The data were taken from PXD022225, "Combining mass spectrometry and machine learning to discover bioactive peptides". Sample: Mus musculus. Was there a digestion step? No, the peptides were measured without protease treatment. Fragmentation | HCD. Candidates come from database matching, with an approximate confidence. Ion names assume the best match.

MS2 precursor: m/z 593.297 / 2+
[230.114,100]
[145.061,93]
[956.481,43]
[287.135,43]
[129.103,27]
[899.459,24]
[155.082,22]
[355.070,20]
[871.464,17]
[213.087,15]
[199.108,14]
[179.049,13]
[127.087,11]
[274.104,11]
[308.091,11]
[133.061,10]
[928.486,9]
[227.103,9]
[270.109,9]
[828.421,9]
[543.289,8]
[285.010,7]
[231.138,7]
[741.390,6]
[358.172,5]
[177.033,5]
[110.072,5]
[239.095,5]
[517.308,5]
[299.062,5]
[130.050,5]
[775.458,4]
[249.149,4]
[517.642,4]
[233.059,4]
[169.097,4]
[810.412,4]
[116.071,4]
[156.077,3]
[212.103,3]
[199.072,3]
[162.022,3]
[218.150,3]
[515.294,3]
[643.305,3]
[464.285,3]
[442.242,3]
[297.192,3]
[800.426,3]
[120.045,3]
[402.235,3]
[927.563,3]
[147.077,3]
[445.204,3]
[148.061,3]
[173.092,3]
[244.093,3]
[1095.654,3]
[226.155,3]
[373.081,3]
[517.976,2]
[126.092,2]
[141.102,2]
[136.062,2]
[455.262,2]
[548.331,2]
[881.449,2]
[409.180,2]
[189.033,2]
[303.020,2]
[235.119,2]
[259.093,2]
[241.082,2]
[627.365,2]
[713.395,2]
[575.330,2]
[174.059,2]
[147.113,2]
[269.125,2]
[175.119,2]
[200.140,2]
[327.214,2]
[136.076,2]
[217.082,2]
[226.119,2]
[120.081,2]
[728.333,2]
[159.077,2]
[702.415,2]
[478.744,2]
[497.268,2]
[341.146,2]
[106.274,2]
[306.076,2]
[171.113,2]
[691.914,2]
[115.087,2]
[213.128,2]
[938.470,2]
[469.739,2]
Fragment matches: 133.06 y(1), 230.11 y(2), 287.14 y(3), 358.17 y(4), 445.20 y(5), 643.31 y(7), 171.11 b(2), 327.21 b(3), 442.24 b(4), 543.29 b(5), 741.39 b(7), 828.42 b(8), 899.46 b(9), 956.48 b(10), 478.74 b(10)^2+, 212.10 y(2)-18, 213.09 y(2)-17, 269.13 y(3)-18, 270.11 y(3)-17, 341.15 y(4)-17, 810.41 b(8)-18, 881.45 b(9)-18, 938.47 b(10)-18, 469.74 b(10)-18^2+, 515.29 a(5), 713.40 a(7), 800.43 a(8), 871.46 a(9), 928.49 a(10), 226.12 AGP internal
Best hit: IGRDTPTSAGPN (0.99)
Modifications: none
Elemental formula: C48H80N16O19
Monoisotopic mass: 1184.5786 Da
Intensity explained: 45%
From protein: PEST proteolytic signal-containing nuclear protein (Pcnp, Q6P8I4)
Organism: Mus musculus
Measured neutral mass: 1184.579 Da
Order taken from the database: I1-G2, P6-T7